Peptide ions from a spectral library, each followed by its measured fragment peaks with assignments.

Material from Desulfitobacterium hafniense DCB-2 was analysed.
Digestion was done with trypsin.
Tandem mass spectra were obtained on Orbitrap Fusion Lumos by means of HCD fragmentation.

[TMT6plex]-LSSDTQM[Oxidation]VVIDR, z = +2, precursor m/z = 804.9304
pk 110.072 156
pk 158.093 60 y_1-NH3
pk 171.368 48
pk 173.150 94
pk 175.120 420 y_1
pk 176.160 65
pk 178.254 656
pk 189.874 51
pk 200.310 48
pk 217.676 49
pk 230.171 1000 tag ion
pk 235.159 52
pk 244.879 53
pk 273.120 104 y_2-NH3
pk 295.105 95
pk 301.194 58
pk 315.260 132 a_1
pk 329.240 73
pk 343.256 129 b_1
pk 357.908 55
pk 371.690 55
pk 376.277 381
pk 430.288 54 b_2
pk 477.324 53
pk 489.325 125 a_3
pk 505.323 56
pk 507.323 59
pk 517.321 103 b_3
pk 538.313 56
pk 542.349 63
pk 582.661 62
pk 582.948 56
pk 582.985 55
pk 619.365 89
pk 632.347 210 b_4
pk 724.372 69
pk 730.405 73
pk 747.413 87
pk 748.411 173 y_6
pk 751.906 64
pk 772.931 636 precursor-CH4SO 2+
pk 817.571 59
pk 861.503 71
pk 908.985 55
pk 913.512 248 y_8-CH4SO
pk 944.490 185 b_7-CH4SO
pk 989.541 88
pk 990.541 115
pk 997.974 66
pk 1043.563 132 b_8-CH4SO
pk 1092.587 67
pk 1118.600 84
pk 1142.628 60 b_9-CH4SO
pk 1202.604 224 y_11-CH4SO
pk 1232.631 77
pk 1233.628 183
pk 1251.638 70
pk 1315.684 82
pk 1386.722 107
pk 1387.725 246
pk 1389.729 71
pk 1390.732 113
pk 1450.772 191
pk 1453.778 366
Match probability: 99%

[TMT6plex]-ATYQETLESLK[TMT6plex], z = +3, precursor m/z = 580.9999
pk 102.055 105 immonium E
pk 110.072 153
pk 120.081 115
pk 136.076 199 immonium Y
pk 146.061 73
pk 158.093 79
pk 173.150 82
pk 174.056 84
pk 175.120 305
pk 176.160 71
pk 178.250 321
pk 178.257 133
pk 183.150 83
pk 230.171 1000 tag ion
pk 273.213 94 a_1
pk 288.204 91
pk 331.219 84
pk 343.256 83
pk 345.198 288
pk 359.214 134
pk 367.231 128
pk 376.277 880 y_1
pk 399.195 86
pk 402.257 82 b_2
pk 430.288 79
pk 433.299 71
pk 447.315 97
pk 458.283 147
pk 460.322 137
pk 472.298 104
pk 488.257 75
pk 489.362 268 y_2
pk 496.280 77
pk 513.362 125
pk 537.815 90
pk 541.315 70
pk 547.979 118
pk 548.275 84
pk 558.874 101
pk 559.331 211
pk 562.305 193
pk 565.320 109 b_3
pk 565.391 217
pk 576.394 178 y_3
pk 601.341 74
pk 602.446 95
pk 672.415 250
pk 693.378 111 b_4
pk 703.492 155
pk 705.435 106 y_4
pk 735.354 102
pk 785.498 140
pk 792.908 147
pk 802.464 80
pk 816.576 129
pk 822.422 88 b_5
pk 873.499 90
pk 931.606 94
pk 1002.564 126
pk 1002.644 197
pk 1003.566 194
pk 1003.641 232
pk 1005.573 184
pk 1005.650 375
Match probability: 98%

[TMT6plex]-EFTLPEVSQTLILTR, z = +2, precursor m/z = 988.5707
pk 158.093 60 y_1-NH3
pk 175.119 374 y_1
pk 175.157 56
pk 178.251 754
pk 178.258 112
pk 186.153 70
pk 199.108 101 internal PE-CO
pk 215.140 70 internal TL
pk 216.098 93 internal SQ
pk 227.103 292 internal PE
pk 230.171 579 tag ion
pk 259.141 114 y_2-NH3
pk 276.167 126 y_2
pk 298.178 53
pk 299.136 75
pk 326.172 225 internal PEV
pk 331.219 476 a_1
pk 359.214 737 b_1
pk 372.225 67 y_3-NH3
pk 389.252 126 y_3
pk 395.194 89
pk 412.220 108
pk 413.205 91 internal PEVS
pk 430.232 77 internal SQTL
pk 478.288 222 a_2
pk 506.284 469 b_2
pk 541.264 77 internal PEVSQ
pk 563.305 249
pk 579.336 201 a_3
pk 589.321 129 b_3-H2O
pk 607.331 792 b_3
pk 615.419 62 y_5
pk 624.301 124
pk 676.391 83
pk 692.421 145 a_4
pk 702.405 90 b_4-H2O
pk 720.416 629 b_4
pk 737.385 78
pk 756.399 54
pk 844.526 69 y_7
pk 868.482 65
pk 931.560 96 y_8
pk 932.562 97 y_8 isotope
pk 946.512 271 b_6
pk 980.067 66
pk 1030.629 157 y_9
pk 1031.631 208
pk 1045.581 143 b_7
pk 1132.611 70 b_8
pk 1159.667 69 y_10
pk 1212.702 59
pk 1213.708 121
pk 1239.717 89
pk 1256.724 615 y_11
pk 1257.727 1000
pk 1369.810 93 y_12
pk 1370.812 245
pk 1470.856 59 y_13
pk 1471.859 221
pk 1617.916 60 y_14
pk 1618.930 235
pk 1747.979 76
pk 1819.003 99
pk 1820.013 146
Match probability: 99%

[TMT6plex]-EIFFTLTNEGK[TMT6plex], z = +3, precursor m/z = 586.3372
pk 102.055 36 immonium E
pk 120.081 553 immonium F
pk 146.061 65
pk 171.077 32
pk 173.150 30
pk 174.055 36
pk 178.250 87
pk 178.256 50
pk 187.145 109 internal TL-CO
pk 197.129 30 internal TL-H2O
pk 199.072 36
pk 215.140 96 internal TL
pk 216.099 84 internal TN
pk 226.083 67 internal NE-H2O
pk 227.067 35
pk 230.171 488 tag ion
pk 231.113 110
pk 244.093 56 internal NE
pk 298.177 50
pk 331.219 114 a_1
pk 343.256 50
pk 359.214 359 b_1
pk 376.277 389 y_1
pk 411.244 30
pk 425.241 43
pk 425.742 45
pk 430.288 149
pk 433.299 869 y_2
pk 444.304 119 a_2
pk 447.315 209
pk 467.786 43
pk 472.299 559 b_2
pk 485.330 30
pk 489.363 35
pk 501.326 91
pk 515.378 46
pk 543.372 83
pk 544.331 100 y_3-H2O
pk 562.342 366 y_3
pk 572.327 36
pk 591.373 127 a_3
pk 594.384 106
pk 602.372 42
pk 619.367 1000 b_3
pk 630.369 236
pk 641.349 55
pk 659.359 142 y_4-NH3
pk 676.385 355 y_4
pk 729.436 68
pk 738.441 112 a_4
pk 759.422 30 y_5-H2O
pk 760.406 150 y_5-NH3
pk 766.436 635 b_4
pk 777.433 233 y_5
pk 823.458 102
pk 839.489 75 a_5
pk 849.473 480 b_5-H2O
pk 867.484 506 b_5
pk 873.491 35 y_6-NH3
pk 962.557 54 b_6-H2O
pk 980.568 50 b_6
pk 981.572 54 b_6 isotope
pk 1063.606 39 b_7-H2O
pk 1064.606 40 b_7-H2O isotope
Match probability: 99%

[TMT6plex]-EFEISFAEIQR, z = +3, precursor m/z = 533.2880
pk 101.071 13 immonium Q
pk 102.055 52 immonium E
pk 103.055 15
pk 116.071 17
pk 120.081 550 immonium F
pk 154.062 16
pk 158.093 29 y_1-NH3
pk 162.092 16
pk 173.093 31 internal AE-CO
pk 175.120 200 y_1
pk 183.114 22
pk 183.150 14
pk 191.119 53 internal FA-CO
pk 197.129 42
pk 201.088 69 internal AE
pk 207.114 204 internal SF-CO
pk 215.140 28
pk 219.114 47 internal FA
pk 225.125 21
pk 226.120 17
pk 230.171 75 tag ion
pk 235.109 61 internal SF
pk 242.151 40 internal IQ
pk 252.099 13
pk 268.142 47
pk 269.126 48
pk 286.152 141 y_2-NH3
pk 303.179 90 y_2
pk 306.146 32 internal SFA
pk 314.173 18 internal AEI
pk 331.220 54 a_1
pk 348.157 40 internal FAE
pk 353.184 14
pk 359.215 239 b_1
pk 382.211 20 y_6 2+
pk 399.237 39 y_3-NH3
pk 409.221 15
pk 416.264 227 y_3
pk 418.226 13
pk 435.190 27 internal SFAE
pk 478.289 86 a_2
pk 506.284 342 b_2
pk 527.296 37 y_4-H2O
pk 536.322 21
pk 545.307 286 y_4
pk 586.307 21
pk 599.318 16 y_5-NH3
pk 607.332 243 a_3
pk 616.344 486 y_5
pk 635.327 1000 b_3
pk 650.305 41
pk 651.350 13
pk 702.406 12
pk 720.417 57 a_4
pk 722.387 35
pk 748.412 193 b_4
pk 763.413 201 y_6
pk 807.449 27 a_5
pk 817.433 243 b_5-H2O
pk 832.435 23 y_7-H2O
pk 835.444 155 b_5
pk 850.446 213 y_7
pk 963.530 13 y_8
pk 982.513 14 b_6
Match probability: 99%